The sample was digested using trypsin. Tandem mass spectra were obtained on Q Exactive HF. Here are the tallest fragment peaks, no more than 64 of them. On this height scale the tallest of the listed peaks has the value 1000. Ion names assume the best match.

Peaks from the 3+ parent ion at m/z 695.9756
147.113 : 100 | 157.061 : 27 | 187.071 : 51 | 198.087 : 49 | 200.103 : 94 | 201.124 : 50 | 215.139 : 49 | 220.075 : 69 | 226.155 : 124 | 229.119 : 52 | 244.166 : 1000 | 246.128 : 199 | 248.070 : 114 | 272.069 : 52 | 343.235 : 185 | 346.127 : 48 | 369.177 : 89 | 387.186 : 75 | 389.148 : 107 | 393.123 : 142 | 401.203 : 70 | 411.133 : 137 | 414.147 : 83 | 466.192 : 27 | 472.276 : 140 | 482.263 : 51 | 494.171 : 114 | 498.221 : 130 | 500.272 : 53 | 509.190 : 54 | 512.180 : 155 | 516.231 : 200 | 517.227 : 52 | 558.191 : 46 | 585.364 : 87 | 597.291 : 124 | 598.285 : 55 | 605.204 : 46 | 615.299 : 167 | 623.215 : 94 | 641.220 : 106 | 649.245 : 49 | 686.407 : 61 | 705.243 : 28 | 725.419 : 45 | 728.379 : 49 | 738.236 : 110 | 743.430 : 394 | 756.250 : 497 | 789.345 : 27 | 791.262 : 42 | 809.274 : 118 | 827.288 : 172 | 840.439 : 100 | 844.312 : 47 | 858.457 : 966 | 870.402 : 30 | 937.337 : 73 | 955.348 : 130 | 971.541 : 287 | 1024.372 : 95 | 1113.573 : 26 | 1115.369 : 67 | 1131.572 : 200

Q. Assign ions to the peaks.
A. 147.113: y1; 187.071: int. DA; 200.103: int. AQ; 201.124: int. ID-CO; 215.139: int. TI; 220.075: a2; 226.155: y2-H2O; 229.119: int. ID; 244.166: y2; 248.070: b2; 343.235: y3; 346.127: int. TED; 387.186: int. IDGT; 389.148: int. C[Carbamidomethyl]ID; 393.123: b3-H2O; 401.203: int. GTIE; 411.133: b3; 472.276: y4; 494.171: b4-H2O; 509.190: int. YTED; 512.180: b4; 585.364: y5; 623.215: b5-H2O; 641.220: b5; 686.407: y6; 725.419: y7-H2O; 738.236: b6-H2O; 743.430: y7; 756.250: b6; 809.274: b7-H2O; 827.288: b7; 840.439: y8-H2O; 858.457: y8; 937.337: b8-H2O; 955.348: b8; 971.541: y9; 1115.369: b9; 1131.572: y10

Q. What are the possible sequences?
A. C[Carbamidomethyl]SYTEDAQC[Carbamidomethyl]IDGTIEVPK
P(correct): 99%

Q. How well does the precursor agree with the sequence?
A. Theoretical m/z 695.9750; mass error +0.9 ppm.

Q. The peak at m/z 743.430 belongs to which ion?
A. mz=743.430; ion=y7; description=the last 7 residues (GTIEVPK), charge 1+

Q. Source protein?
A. Beta-2-glycoprotein 1 (APOH, P02749), residues 307 to 324.